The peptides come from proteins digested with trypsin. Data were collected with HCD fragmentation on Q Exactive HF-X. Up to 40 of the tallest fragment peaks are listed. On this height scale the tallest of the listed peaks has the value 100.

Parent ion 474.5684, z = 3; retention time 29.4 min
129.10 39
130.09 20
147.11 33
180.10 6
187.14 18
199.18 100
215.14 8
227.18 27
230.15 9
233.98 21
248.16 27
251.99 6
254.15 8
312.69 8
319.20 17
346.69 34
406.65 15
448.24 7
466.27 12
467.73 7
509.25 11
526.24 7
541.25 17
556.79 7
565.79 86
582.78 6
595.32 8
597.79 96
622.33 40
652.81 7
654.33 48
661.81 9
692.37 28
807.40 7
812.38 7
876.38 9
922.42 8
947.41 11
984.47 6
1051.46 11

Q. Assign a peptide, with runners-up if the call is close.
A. VGTIEDDPEYRK
Probability: 0.99
Runners-up: none found

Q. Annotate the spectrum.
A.
| m/z | ion |
|---|---|
| 129.10 | a2 |
| 130.09 | y1-NH3 |
| 147.11 | y1 |
| 230.15 | a3 |
| 346.69 | y5^2 |
| 466.27 | y3 |
| 526.24 | y8^2 |
| 582.78 | y9^2 |
| 595.32 | y4 |
| 652.81 | y11-H2O^2 |
| 661.81 | y11^2 |
| 692.37 | y5 |
| 807.40 | y6 |
| 922.42 | y7 |
| 1051.46 | y8 |

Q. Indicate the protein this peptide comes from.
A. UPF3 regulator of nonsense transcripts homolog B (yeast) (Upf3b, Q3ULL6), residues 151 to 162.

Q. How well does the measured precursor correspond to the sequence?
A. From the calculated m/z, 474.5684, an error of 0.0 ppm follows.

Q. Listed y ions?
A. y1, y3, y4, y5, y6, y7, y8, y9 and y11.